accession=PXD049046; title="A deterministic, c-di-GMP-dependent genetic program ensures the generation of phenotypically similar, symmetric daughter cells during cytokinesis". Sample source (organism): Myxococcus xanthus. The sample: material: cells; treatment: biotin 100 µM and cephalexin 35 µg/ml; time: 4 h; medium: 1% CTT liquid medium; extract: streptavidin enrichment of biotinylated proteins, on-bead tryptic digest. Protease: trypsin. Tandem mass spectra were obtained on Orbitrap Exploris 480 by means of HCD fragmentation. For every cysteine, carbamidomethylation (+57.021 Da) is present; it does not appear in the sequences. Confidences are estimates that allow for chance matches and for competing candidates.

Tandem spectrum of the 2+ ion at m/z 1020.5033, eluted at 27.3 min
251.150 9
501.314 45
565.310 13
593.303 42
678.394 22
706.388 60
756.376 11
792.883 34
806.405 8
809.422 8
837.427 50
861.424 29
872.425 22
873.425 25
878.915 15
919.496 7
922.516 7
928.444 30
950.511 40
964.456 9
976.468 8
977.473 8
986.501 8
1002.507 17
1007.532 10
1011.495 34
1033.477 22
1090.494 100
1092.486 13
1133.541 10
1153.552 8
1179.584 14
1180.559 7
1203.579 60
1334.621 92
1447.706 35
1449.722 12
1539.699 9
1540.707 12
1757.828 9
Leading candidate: LAVGDHLMLGGDNMDAALAR - near certain
Share of listed intensity explained: 80%
Bonds covered: 10 of 19
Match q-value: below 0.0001
Residues whose order the peaks leave open: L1-A2, G4-D5, G11-D12, N13-D15, A16-R20
Annotation: int HL = 251.15, y5 = 501.31, a6 = 565.31, b6 = 593.30, a7 = 678.39, b7 = 706.39, y15²⁺ = 792.88, b8 = 837.43, y8 = 861.42, y17²⁺ = 878.92, a9 = 922.52, y18²⁺ = 928.44, b9 = 950.51, b10 = 1007.53, precursor-H2O²⁺ = 1011.50, y10 = 1033.48, y11 = 1090.49, b12 = 1179.58, y12 = 1203.58, y13 = 1334.62, y14 = 1447.71, b15 = 1539.70, b15 isotope = 1540.71